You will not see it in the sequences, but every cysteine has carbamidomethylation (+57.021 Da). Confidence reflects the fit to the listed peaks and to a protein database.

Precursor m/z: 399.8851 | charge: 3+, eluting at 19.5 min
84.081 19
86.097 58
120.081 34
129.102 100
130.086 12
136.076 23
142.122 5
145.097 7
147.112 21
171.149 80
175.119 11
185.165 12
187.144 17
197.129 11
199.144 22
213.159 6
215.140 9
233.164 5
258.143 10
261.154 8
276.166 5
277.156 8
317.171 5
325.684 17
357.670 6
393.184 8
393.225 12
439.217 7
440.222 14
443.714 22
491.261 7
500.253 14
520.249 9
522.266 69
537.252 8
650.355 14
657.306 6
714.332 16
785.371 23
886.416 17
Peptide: VVLTAGHCVNK
Probability correct: 0.99
PTMs: only the fixed ones; Mass error: -0.1 ppm; Bond coverage: 8 of 10; Source protein: Phenoloxidase-activating factor 2 (100114842, A0A7M6ULQ6); Organism: Nasonia vitripennis; Neutral mass: 1196.633 Da; Residues whose order the peaks leave open: C8-V9
Interpreted peaks: 147.112: y1 | 261.154: y2 | 520.249: y4 | 657.306: y5 | 714.332: y6 | 357.670: y6++ | 785.371: y7 | 393.184: y7++ | 886.416: y8 | 443.714: y8++ | 500.253: y9++ | 199.144: b2 | 129.102: y1-H2O | 130.086: y1-NH3 | 171.149: a2 | 185.165: int VL-CO | 187.144: int LT-CO | 197.129: int LT-H2O | 213.159: int VL | 215.140: int LT | 84.081: imm(K-NH3) | 86.097: imm(L/I)

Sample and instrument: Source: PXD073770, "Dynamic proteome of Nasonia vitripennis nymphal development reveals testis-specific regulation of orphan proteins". Source organism: Nasonia vitripennis. enzyme=trypsin. Data were collected on Q Exactive HF.